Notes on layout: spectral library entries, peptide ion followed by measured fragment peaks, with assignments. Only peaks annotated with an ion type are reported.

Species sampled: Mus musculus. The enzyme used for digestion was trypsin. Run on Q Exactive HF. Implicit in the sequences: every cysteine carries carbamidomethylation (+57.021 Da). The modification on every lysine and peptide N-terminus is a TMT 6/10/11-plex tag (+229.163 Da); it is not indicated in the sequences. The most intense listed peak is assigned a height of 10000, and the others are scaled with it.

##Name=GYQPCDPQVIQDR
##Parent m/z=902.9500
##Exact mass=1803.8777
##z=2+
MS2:
101.072   305 (imm(Q)); 112.087   301 (imm(R-NH3)); 136.076   598 (imm(Y)); 158.093   537 (y1-NH3)
175.119   3442 (y1); 198.124   220 (internal QP-CO); 226.119   1802 (internal QP); 230.170   3306 (cleaved tag)
242.150   233 (internal IQ); 258.091   160 (internal PC); 259.197   439 (a1); 273.120   261 (y2-NH3)
287.192   1908 (b1); 290.146   256 (y2); 325.187   1832 (internal PQV); 341.145   255 (internal DPQ)
373.118   1212 (internal PCD); 401.178   344 (y3-NH3); 418.205   399 (y3); 422.261   2201 (a2)
438.272   671 (internal PQVI); 450.255   2822 (b2); 514.263   168 (y4-NH3); 531.290   532 (y4)
550.320   1887 (a3); 578.314   4207 (b3); 598.230   409 (internal PCDPQ); 630.358   314 (y5)
681.357   355 (internal PQVIQD); 697.298   364 (internal PCDPQV); 807.404   327 (a5); 835.399   438 (b5)
837.460   225 (y7-H2O); 838.444   626 (y7-NH3); 855.470   10000 (y7); 933.399   366 (b6-NH3)
950.425   3364 (b6); 1175.537   408 (b8); 1227.581   756 (y10)
$$$$
Probability correct: 99%

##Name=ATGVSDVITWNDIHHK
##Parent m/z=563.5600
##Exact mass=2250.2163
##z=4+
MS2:
110.072   6177 (imm(H)); 159.092   2336 (imm(W)); 187.108   554 (internal VS); 203.067   932 (internal SD)
230.077   602 (internal ND); 230.171   7886 (cleaved tag); 251.151   578 (internal IH); 257.171   1361 (y2++)
260.140   1208 (internal TW-CO); 273.212   620 (a1); 275.125   562 (internal HH); 288.135   1163 (internal TW)
301.208   1157 (b1); 325.701   1274 (y3++); 376.276   8491 (y1); 402.255   1009 (b2)
416.158   638 (internal WND); 459.277   4976 (b3); 496.777   929 (y6++); 513.336   6626 (y2)
517.206   742 (internal TWND); 530.351   1771 (a4); 558.346   2629 (b4); 589.818   731 (y7++)
627.366   688 (b5-H2O); 640.343   1049 (y8++); 645.380   834 (b5); 650.395   2356 (y3)
742.393   623 (b6-H2O); 760.405   10000 (b6); 763.477   510 (y4); 859.473   1632 (b7)
$$$$
Probability correct: 90%

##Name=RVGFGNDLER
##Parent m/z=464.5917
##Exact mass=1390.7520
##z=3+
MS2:
102.056   959 (imm(E)); 112.087   1564 (imm(R-NH3)); 120.081   10000 (imm(F)); 158.093   1909 (y1-NH3)
172.072   722 (internal GN); 175.119   7462 (y1); 193.640   1132 (b1++); 230.170   6509 (cleaved tag)
287.099   805 (internal GND); 287.136   742 (y2-NH3); 304.162   1584 (y2); 373.730   519 (b5++)
417.246   4113 (y3); 430.751   2127 (b6++); 468.314   1909 (b2-NH3); 479.752   832 (b7-NH3++)
488.265   9519 (b7++); 525.335   6330 (b3-NH3); 532.273   970 (y4); 646.314   736 (y5)
672.402   874 (b4-NH3); 686.312   1116 (y6-NH3); 703.337   2044 (y6); 729.425   857 (b5-NH3)
907.428   789 (y8); 958.497   557 (b7-NH3); 975.522   711 (b7); 1006.495   559 (y9)
$$$$
Probability correct: 99%